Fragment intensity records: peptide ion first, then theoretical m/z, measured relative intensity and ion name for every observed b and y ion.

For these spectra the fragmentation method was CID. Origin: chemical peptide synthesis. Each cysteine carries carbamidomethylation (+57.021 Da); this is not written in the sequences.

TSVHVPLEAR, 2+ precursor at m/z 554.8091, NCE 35
m/z:175.12 | ab:1 | ion:y_1,
m/z:189.09 | ab:1 | ion:b_2,
m/z:246.16 | ab:14 | ion:y_2,
m/z:288.16 | ab:1 | ion:b_3,
m/z:293.17 | ab:1 | ion:y_5^2,
m/z:311.17 | ab:1 | ion:b_6^2,
m/z:375.20 | ab:1 | ion:y_3,
m/z:411.24 | ab:26 | ion:y_7^2,
m/z:425.21 | ab:16 | ion:b_4,
m/z:432.23 | ab:1 | ion:b_8^2,
m/z:460.77 | ab:12 | ion:y_8^2,
m/z:488.28 | ab:3 | ion:y_4,
m/z:504.29 | ab:3 | ion:y_9^2,
m/z:524.28 | ab:50 | ion:b_5,
m/z:585.34 | ab:100 | ion:y_5,
m/z:621.34 | ab:1 | ion:b_6,
m/z:684.40 | ab:30 | ion:y_6,
m/z:734.42 | ab:1 | ion:b_7,
m/z:821.46 | ab:13 | ion:y_7,
m/z:863.46 | ab:12 | ion:b_8,
m/z:920.53 | ab:1 | ion:y_8,
m/z:934.50 | ab:1 | ion:b_9,
m/z:1007.56 | ab:1 | ion:y_9

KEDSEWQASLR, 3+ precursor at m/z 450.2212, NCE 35
m/z:175.12 | ab:18 | ion:y_1,
m/z:187.09 | ab:7 | ion:b_3^2,
m/z:188.12 | ab:1 | ion:y_3^2,
m/z:223.64 | ab:6 | ion:y_4^2,
m/z:258.14 | ab:2 | ion:b_2,
m/z:287.67 | ab:17 | ion:y_5^2,
m/z:288.20 | ab:17 | ion:y_2,
m/z:295.13 | ab:2 | ion:b_5^2,
m/z:373.17 | ab:6 | ion:b_3,
m/z:375.24 | ab:53 | ion:y_3,
m/z:380.71 | ab:43 | ion:y_6^2,
m/z:388.17 | ab:100 | ion:b_6^2,
m/z:446.27 | ab:17 | ion:y_4,
m/z:460.20 | ab:5 | ion:b_4,
m/z:487.71 | ab:33 | ion:b_8^2,
m/z:531.23 | ab:11 | ion:b_9^2,
m/z:546.26 | ab:3 | ion:y_9^2,
m/z:574.33 | ab:37 | ion:y_5,
m/z:587.77 | ab:4 | ion:b_10^2,
m/z:589.25 | ab:73 | ion:b_5,
m/z:610.78 | ab:6 | ion:y_10^2,
m/z:760.41 | ab:2 | ion:y_6,
m/z:775.33 | ab:31 | ion:b_6,
m/z:889.45 | ab:1 | ion:y_7,
m/z:903.38 | ab:4 | ion:b_7,
m/z:974.42 | ab:1 | ion:b_8,
m/z:976.48 | ab:1 | ion:y_8,
m/z:1061.45 | ab:1 | ion:b_9

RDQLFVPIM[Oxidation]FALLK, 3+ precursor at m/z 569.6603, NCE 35
m/z:187.14 | ab:1 | ion:y_3^2,
m/z:257.14 | ab:1 | ion:b_4^2,
m/z:260.20 | ab:2 | ion:y_2,
m/z:272.14 | ab:1 | ion:b_2,
m/z:296.20 | ab:1 | ion:y_5^2,
m/z:330.68 | ab:12 | ion:b_5^2,
m/z:369.71 | ab:1 | ion:y_6^2,
m/z:373.28 | ab:2 | ion:y_3,
m/z:380.21 | ab:21 | ion:b_6^2,
m/z:400.19 | ab:2 | ion:b_3,
m/z:426.26 | ab:1 | ion:y_7^2,
m/z:428.74 | ab:5 | ion:b_7^2,
m/z:444.32 | ab:2 | ion:y_4,
m/z:474.78 | ab:100 | ion:y_8^2,
m/z:485.28 | ab:7 | ion:b_8^2,
m/z:513.28 | ab:12 | ion:b_4,
m/z:524.32 | ab:17 | ion:y_9^2,
m/z:558.80 | ab:7 | ion:b_9^2,
m/z:591.39 | ab:2 | ion:y_5,
m/z:597.85 | ab:2 | ion:y_10^2,
m/z:632.33 | ab:2 | ion:b_10^2,
m/z:654.39 | ab:1 | ion:y_11^2,
m/z:660.35 | ab:33 | ion:b_5,
m/z:667.85 | ab:5 | ion:b_11^2,
m/z:718.42 | ab:3 | ion:y_12^2,
m/z:724.39 | ab:3 | ion:b_12^2,
m/z:738.42 | ab:8 | ion:y_6,
m/z:759.41 | ab:42 | ion:b_6,
m/z:780.93 | ab:7 | ion:b_13^2,
m/z:851.51 | ab:1 | ion:y_7,
m/z:948.56 | ab:36 | ion:y_8,
m/z:969.55 | ab:1 | ion:b_8,
m/z:1047.63 | ab:3 | ion:y_9,
m/z:1116.59 | ab:1 | ion:b_9

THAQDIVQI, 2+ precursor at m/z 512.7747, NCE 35
m/z:239.11 | ab:1 | ion:b_2,
m/z:260.16 | ab:26 | ion:y_2,
m/z:277.12 | ab:1 | ion:b_5^2,
m/z:310.15 | ab:2 | ion:b_3,
m/z:333.66 | ab:3 | ion:b_6^2,
m/z:359.23 | ab:14 | ion:y_3,
m/z:383.20 | ab:59 | ion:b_7^2,
m/z:438.21 | ab:17 | ion:b_4,
m/z:447.23 | ab:100 | ion:b_8^2,
m/z:462.25 | ab:2 | ion:y_8^2,
m/z:472.31 | ab:5 | ion:y_4,
m/z:553.24 | ab:3 | ion:b_5,
m/z:587.34 | ab:2 | ion:y_5,
m/z:666.32 | ab:48 | ion:b_6,
m/z:715.40 | ab:1 | ion:y_6,
m/z:765.39 | ab:82 | ion:b_7,
m/z:786.44 | ab:1 | ion:y_7,
m/z:893.45 | ab:26 | ion:b_8

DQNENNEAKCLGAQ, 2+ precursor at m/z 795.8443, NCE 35
m/z:244.09 | ab:4 | ion:b_2,
m/z:275.14 | ab:17 | ion:y_3,
m/z:358.14 | ab:4 | ion:b_3,
m/z:374.19 | ab:1 | ion:y_7^2,
m/z:388.22 | ab:8 | ion:y_4,
m/z:487.18 | ab:8 | ion:b_4,
m/z:522.22 | ab:1 | ion:b_9^2,
m/z:548.25 | ab:25 | ion:y_5,
m/z:552.76 | ab:1 | ion:y_10^2,
m/z:601.22 | ab:12 | ion:b_5,
m/z:602.24 | ab:6 | ion:b_10^2,
m/z:617.28 | ab:1 | ion:y_11^2,
m/z:658.78 | ab:8 | ion:b_11^2,
m/z:674.30 | ab:12 | ion:y_12^2,
m/z:676.34 | ab:43 | ion:y_6,
m/z:687.29 | ab:9 | ion:b_12^2,
m/z:715.26 | ab:25 | ion:b_6,
m/z:722.81 | ab:90 | ion:b_13^2,
m/z:738.33 | ab:4 | ion:y_13^2,
m/z:747.38 | ab:36 | ion:y_7,
m/z:844.31 | ab:19 | ion:b_7,
m/z:876.42 | ab:15 | ion:y_8,
m/z:915.34 | ab:18 | ion:b_8,
m/z:990.47 | ab:13 | ion:y_9,
m/z:1043.44 | ab:18 | ion:b_9,
m/z:1104.51 | ab:20 | ion:y_10,
m/z:1203.47 | ab:16 | ion:b_10,
m/z:1233.55 | ab:7 | ion:y_11,
m/z:1316.55 | ab:100 | ion:b_11,
m/z:1347.60 | ab:6 | ion:y_12,
m/z:1373.58 | ab:29 | ion:b_12,
m/z:1444.61 | ab:51 | ion:b_13